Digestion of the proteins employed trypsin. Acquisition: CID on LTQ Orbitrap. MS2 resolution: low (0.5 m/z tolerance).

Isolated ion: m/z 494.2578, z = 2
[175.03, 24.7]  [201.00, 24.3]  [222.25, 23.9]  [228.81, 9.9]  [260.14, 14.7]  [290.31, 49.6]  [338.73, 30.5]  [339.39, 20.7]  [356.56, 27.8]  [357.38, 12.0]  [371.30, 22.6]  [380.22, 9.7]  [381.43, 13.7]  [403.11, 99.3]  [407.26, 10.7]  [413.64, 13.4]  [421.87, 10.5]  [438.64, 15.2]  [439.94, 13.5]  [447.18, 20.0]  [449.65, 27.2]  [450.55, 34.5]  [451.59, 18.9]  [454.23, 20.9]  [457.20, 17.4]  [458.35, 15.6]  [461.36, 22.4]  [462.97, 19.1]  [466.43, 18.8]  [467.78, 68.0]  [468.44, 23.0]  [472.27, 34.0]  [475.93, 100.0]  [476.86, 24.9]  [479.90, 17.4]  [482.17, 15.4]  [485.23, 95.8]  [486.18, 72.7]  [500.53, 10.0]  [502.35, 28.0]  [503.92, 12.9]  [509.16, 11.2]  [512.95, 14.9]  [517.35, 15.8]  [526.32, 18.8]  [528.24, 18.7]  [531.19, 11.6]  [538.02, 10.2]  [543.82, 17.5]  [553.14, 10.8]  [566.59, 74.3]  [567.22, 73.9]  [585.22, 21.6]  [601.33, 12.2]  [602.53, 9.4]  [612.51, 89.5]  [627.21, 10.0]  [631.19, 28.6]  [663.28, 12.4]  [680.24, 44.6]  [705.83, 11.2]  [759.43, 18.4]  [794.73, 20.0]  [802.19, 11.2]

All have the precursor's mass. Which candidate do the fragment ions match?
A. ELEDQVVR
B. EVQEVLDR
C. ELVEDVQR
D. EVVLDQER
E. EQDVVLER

B - EVQEVLDR. Series b and y, matched ions: 1 for A, 11 for B, 2 for C, 4 for D and 2 for E.

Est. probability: 99%
Marked peaks: 403.11 = y3, 485.23 = precursor-H2O++, 567.22 = b5-H2O, 290.31 = y2, 680.24 = b6-H2O, 631.19 = y5, 502.35 = y4, 175.03 = y1, 201.00 = a2, 585.22 = b5, 759.43 = y6